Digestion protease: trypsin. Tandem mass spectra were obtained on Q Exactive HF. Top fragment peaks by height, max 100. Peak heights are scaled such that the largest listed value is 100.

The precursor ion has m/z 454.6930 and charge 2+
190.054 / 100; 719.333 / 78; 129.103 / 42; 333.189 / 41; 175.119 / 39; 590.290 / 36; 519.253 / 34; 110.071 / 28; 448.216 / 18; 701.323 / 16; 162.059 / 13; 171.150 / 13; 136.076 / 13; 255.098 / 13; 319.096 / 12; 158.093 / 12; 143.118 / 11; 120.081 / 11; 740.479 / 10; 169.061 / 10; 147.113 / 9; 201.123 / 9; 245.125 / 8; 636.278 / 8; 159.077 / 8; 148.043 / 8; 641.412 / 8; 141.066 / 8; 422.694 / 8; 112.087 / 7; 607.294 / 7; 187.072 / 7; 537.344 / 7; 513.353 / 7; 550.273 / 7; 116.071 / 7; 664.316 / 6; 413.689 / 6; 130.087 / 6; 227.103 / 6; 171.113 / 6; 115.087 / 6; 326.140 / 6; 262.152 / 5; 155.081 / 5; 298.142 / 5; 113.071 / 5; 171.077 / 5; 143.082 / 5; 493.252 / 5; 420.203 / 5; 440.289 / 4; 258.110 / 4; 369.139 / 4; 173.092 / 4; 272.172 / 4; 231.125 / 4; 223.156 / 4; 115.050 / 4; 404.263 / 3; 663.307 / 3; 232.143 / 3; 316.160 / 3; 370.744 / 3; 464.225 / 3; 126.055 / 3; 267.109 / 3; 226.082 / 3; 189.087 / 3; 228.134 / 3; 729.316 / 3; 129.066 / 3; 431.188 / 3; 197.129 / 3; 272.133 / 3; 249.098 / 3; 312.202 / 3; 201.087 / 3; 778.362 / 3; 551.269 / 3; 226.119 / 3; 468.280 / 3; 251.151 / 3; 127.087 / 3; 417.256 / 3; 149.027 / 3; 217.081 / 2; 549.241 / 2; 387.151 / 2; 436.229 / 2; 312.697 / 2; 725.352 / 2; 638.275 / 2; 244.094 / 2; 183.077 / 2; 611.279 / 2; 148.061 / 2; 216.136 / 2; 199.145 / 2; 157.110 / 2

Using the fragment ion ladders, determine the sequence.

The 2+ precursor ion, m/z 454.6930, has neutral mass 907.371 Da.

Stepping through the y ions from the C-terminus, beginning from water plus a proton (19.018):
y1 175.119: +156.101 = R
y2 262.152: +87.033 = S
y3 333.189: +71.037 = A
y4 448.216: +115.027 = D
y5 519.253: +71.037 = A
y6 590.290: +71.037 = A
y7 719.333: +129.043 = E
Subtract the last y ion from the whole peptide (MH+): 189.05 = M(+15.99) with the terminal +42.01

b ladder, starting at 1.007 for a proton, read from the N-terminus:
b1 190.054: +189.047 = M(+15.99) with the terminal +42.01
b2 319.096: +129.042 = E

Peptide match [Acetyl]-M[Oxidation]EAADASR; calc. mass 907.371 Da.

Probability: 99%
Matched peaks: 112.087 = imm(R-NH3); 115.087 = AA-CO internal; 141.066 = AS-H2O internal; 143.082 = AA internal; 157.110 = y_1-H2O; 158.093 = y_1-NH3; 159.077 = AS internal; 162.059 = a_1; 173.092 = EA-CO internal; 175.119 = y_1; 183.077 = EA-H2O internal; 187.072 = AD internal; 190.054 = b_1; 201.087 = EA internal; 245.125 = y_2-NH3; 255.098 = b_2-CH4SO; 258.110 = AAD internal; 262.152 = y_2; 316.160 = y_3-NH3; 319.096 = b_2; 333.189 = y_3; 387.151 = EAAD internal; 422.694 = p-CH4SO^2; 431.188 = y_4-NH3; 448.216 = y_4; 519.253 = y_5; 590.290 = y_6; 701.323 = y_7-H2O; 719.333 = y_7